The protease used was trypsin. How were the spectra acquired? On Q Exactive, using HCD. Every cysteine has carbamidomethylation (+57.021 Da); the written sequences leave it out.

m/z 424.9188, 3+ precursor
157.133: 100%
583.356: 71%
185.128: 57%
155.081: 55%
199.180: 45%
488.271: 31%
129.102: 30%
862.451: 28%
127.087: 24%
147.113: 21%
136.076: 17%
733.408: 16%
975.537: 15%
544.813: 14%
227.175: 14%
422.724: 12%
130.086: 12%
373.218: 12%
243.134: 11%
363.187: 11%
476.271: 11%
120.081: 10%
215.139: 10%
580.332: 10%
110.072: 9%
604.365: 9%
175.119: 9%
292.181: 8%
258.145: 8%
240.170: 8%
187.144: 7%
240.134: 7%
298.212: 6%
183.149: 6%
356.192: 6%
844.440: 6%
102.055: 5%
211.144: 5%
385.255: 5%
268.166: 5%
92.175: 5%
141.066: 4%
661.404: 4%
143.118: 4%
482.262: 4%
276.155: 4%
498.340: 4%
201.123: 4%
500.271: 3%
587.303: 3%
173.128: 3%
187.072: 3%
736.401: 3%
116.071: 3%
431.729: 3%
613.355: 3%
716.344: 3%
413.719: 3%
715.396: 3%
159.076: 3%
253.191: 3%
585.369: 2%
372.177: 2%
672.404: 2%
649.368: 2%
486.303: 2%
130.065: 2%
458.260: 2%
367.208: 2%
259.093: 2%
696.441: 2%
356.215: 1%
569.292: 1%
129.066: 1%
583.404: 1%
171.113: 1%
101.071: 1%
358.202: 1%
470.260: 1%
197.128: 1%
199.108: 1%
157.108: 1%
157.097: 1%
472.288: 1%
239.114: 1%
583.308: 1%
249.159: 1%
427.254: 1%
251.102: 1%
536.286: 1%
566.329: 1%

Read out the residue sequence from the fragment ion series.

The 3+ precursor ion, m/z 424.9188, has neutral mass 1271.735 Da.

Reading the y ions from the C-terminus, with water plus a proton (19.018) as the start:
y1 147.113: +128.095 = K
y2 276.155: +129.042 = E
y3 363.187: +87.032 = S
y4 476.271: +113.084 = L/I
y5 604.365: +128.094 = K
y6 733.408: +129.043 = E
y7 862.451: +129.043 = E
y8 975.537: +113.086 = L/I
From the last y ion to the whole peptide (MH+): 297.20 = an unresolved gap

We read the b series from the N-terminus, starting from a proton (1.007):
b2 185.128: +184.121 = a gap (could be A + L/I, in either order)
b3 298.212: +113.084 = L/I

Together the steps give <gap 184.121>LLEEKLSEK, with each open stretch written as its mass. Each L may be isoleucine.

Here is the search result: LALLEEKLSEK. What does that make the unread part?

LA weighs 184.121, for the gap of 184.121.
Whole peptide: calculated 1271.734 Da, measured 1271.735.

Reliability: 99%
Explained peaks: y1 = 147.113; y2 = 276.155; y3 = 363.187; y4 = 476.271; y5 = 604.365; y6 = 733.408; y6++ = 367.208; y7 = 862.451; y7++ = 431.729; y8 = 975.537; y8++ = 488.271; y9++ = 544.813; y10++ = 580.332; b2 = 185.128; b3 = 298.212; y1-H2O = 129.102; y1-NH3 = 130.086; y2-H2O = 258.145; y4-H2O = 458.260; y6-H2O = 715.396; y6-H2O++ = 358.202; y7-H2O = 844.440; y7-H2O++ = 422.724; a2 = 157.133; int LS-CO = 173.128; int LL-CO = 199.180; int LS = 201.123; int LE-CO = 215.139; int LL = 227.175; int LE = 243.134; int EE = 259.093; int LLE = 356.215; int LEE = 372.177; int ALLE = 427.254; int LEEK = 500.271; imm. E = 102.055
Likely co-fragmented peptide: GPIPLPTR, charge 2, m/z 425.76; its peaks: b2 = 155.081; y1 = 175.119; b3 = 268.166; y3 = 373.218; y4 = 486.303; y5 = 583.356; y6 = 696.441